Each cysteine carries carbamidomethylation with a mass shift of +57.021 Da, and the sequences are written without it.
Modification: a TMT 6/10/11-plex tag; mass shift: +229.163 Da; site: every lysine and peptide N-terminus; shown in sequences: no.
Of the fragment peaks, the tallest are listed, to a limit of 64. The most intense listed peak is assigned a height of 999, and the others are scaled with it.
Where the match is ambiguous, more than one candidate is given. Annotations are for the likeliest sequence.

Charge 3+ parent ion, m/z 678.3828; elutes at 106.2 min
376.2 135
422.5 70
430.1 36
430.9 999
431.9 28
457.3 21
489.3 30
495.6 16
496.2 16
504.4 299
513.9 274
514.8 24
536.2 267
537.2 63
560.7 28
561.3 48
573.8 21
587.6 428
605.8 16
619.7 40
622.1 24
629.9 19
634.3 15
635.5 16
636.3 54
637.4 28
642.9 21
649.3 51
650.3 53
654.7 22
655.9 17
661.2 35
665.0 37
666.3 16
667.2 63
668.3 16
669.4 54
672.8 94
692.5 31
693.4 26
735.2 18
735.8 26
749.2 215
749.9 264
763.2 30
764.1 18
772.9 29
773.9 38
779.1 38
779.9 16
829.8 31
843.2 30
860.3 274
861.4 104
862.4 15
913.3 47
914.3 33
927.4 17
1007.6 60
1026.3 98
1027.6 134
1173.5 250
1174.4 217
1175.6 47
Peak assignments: {"376.2": "y1", "536.2": "y2", "649.3": "y3", "763.2": "y4", "860.3": "y5", "430.9": "y5 2+", "1007.6": "y6", "504.4": "y6 2+", "560.7": "y7 2+", "913.3": "b5", "1026.3": "b6", "513.9": "b6 2+", "1173.5": "b7", "587.6": "b7 2+", "749.2": "b10 2+", "537.2": "y2 M+1", "764.1": "y4 M+1", "861.4": "y5 M+1", "914.3": "b5 M+1", "1174.4": "b7 M+1"}
Proposed sequence: FYLPYIFPNICK
Assignment confidence: very high
Mods: only the fixed ones; Calculated monoisotopic mass: 2032.1262 Da; Share of listed intensity explained: 69%; Bond coverage: 7 of 11; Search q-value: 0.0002; From protein: Ral GTPase-activating protein subunit alpha-1 (Ralgapa1, Q6GYP7); Protein positions: 247-258; Species: Mus musculus; Measured neutral mass: 2032.127 Da; Residues the ladder does not order: F1-Y5

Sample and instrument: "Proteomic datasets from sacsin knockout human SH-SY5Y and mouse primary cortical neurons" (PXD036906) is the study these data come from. Sampled organism(s): Mus musculus. The protease used was trypsin. Ions fragmented via CID. Fragment tolerance: 0.5 m/z.